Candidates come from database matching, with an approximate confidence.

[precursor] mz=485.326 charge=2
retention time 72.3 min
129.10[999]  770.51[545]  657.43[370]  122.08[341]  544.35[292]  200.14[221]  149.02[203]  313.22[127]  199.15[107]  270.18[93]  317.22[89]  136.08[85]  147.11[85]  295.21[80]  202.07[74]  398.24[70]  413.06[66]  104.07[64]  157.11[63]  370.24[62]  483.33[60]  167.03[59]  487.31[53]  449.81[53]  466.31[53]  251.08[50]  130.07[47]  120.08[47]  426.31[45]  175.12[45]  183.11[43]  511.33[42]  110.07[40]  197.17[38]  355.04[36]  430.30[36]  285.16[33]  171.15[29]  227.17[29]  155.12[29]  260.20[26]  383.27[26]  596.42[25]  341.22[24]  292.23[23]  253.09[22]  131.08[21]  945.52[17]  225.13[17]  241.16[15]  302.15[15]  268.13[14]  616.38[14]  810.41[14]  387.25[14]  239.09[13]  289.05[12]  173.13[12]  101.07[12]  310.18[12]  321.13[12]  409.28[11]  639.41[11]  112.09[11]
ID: AKLLGGLGLK
P(correct): 99%
Other candidates: n/a
Molecular formula: C45H84N12O11; Monoisotopic mass: 968.6383 Da; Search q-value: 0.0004; Precursor neutral mass: 968.637 Da; Order not fixed by the main ion series: none
Peak annotations:
129.10[999] [y1-H2O]  770.51[545] [y8]  657.43[370] [y7]  122.08[341] [unknown]  544.35[292] [y6]  200.14[221] [b2]  149.02[203] [unknown]  313.22[127] [b3]  199.15[107] [unknown]  270.18[93] [unknown]  317.22[89] [y3]  136.08[85] [unknown]  147.11[85] [y1]  295.21[80] [b3-H2O]  202.07[74] [unknown]  398.24[70] [unknown]  413.06[66] [unknown]  104.07[64] [unknown]  157.11[63] [unknown]  370.24[62] [unknown]  483.33[60] [b5]  167.03[59] [unknown]  487.31[53] [unknown]  449.81[53] [y9++]  466.31[53] [b5-NH3]  251.08[50] [unknown]  130.07[47] [unknown]  120.08[47] [unknown]  426.31[45] [b4]  175.12[45] [unknown]  183.11[43] [b2-NH3]  511.33[42] [unknown]  110.07[40] [unknown]  197.17[38] [unknown]  355.04[36] [unknown]  430.30[36] [y4]  285.16[33] [int. GGLG]  171.15[29] [unknown]  227.17[29] [int. LL]  155.12[29] [unknown]  260.20[26] [y2]  383.27[26] [unknown]  596.42[25] [unknown]  341.22[24] [int. LLGG]  292.23[23] [unknown]  253.09[22] [unknown]  131.08[21] [unknown]  945.52[17] [unknown]  225.13[17] [unknown]  241.16[15] [unknown]  302.15[15] [unknown]  268.13[14] [unknown]  616.38[14] [unknown]  810.41[14] [unknown]  387.25[14] [unknown]  239.09[13] [unknown]  289.05[12] [unknown]  173.13[12] [unknown]  101.07[12] [unknown]  310.18[12] [unknown]  321.13[12] [unknown]  409.28[11] [b4-NH3]  639.41[11] [unknown]  112.09[11] [unknown]

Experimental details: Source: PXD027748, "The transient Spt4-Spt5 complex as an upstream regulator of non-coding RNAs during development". The sample under study is from Paramecium tetraurelia. Anti-FLAG M2 agarose immunoprecipitation from whole-cell lysates, glycine or 3xFLAG peptide elution; TCEP reduction, MMTS blocking, trypsin digestion; nanoACQUITY RP-18 nano-LC, 160 min ACN gradient, Q Exactive data-dependent MS/MS. Experimental condition: material: whole-cell extract; time: beginning of sexual cycle (meiosis); medium: WGP medium, then starved; extract: anti-FLAG immunoprecipitate. Protein digestion was performed with trypsin. Instrument = Q Exactive.